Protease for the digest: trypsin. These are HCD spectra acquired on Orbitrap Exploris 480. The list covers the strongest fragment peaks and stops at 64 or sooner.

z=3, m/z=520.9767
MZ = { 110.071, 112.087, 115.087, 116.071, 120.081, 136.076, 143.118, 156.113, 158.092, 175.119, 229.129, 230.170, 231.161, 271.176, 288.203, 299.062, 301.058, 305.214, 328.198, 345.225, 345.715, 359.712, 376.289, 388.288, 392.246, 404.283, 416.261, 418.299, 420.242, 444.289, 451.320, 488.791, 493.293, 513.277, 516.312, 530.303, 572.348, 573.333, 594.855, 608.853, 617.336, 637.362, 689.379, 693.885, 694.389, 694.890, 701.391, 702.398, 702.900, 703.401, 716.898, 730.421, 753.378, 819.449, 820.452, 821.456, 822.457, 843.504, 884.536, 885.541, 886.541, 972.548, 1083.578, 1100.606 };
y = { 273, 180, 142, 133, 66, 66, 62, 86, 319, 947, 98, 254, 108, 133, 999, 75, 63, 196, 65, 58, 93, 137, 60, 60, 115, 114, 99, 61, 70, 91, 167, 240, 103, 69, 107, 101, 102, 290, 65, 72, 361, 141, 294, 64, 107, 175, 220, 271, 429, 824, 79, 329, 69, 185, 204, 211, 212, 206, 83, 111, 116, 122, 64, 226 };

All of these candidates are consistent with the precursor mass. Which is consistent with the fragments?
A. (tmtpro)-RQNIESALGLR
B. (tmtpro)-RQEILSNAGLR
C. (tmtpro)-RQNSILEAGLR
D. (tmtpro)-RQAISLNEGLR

Answer: B
Matched b and y ions by option: 8 for A, 16 for B, 10 for C and 9 for D.

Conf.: 99%
Annotation:
175.119 y1
288.203 y2
345.225 y3
416.261 y4
530.303 y5
617.336 y6
730.421 y7
843.504 y8
972.548 y9
1100.606 y10
231.161 b1++
359.712 b3++
516.312 b6++
573.333 b7++
608.853 b8++
637.362 b9++
158.092 y1-NH3
271.176 y2-NH3
328.198 y3-NH3
513.277 y5-NH3
1083.578 y10-NH3
572.348 b2-NH3
701.391 b3-NH3
112.087 imm R-NH3
305.214 cleaved tag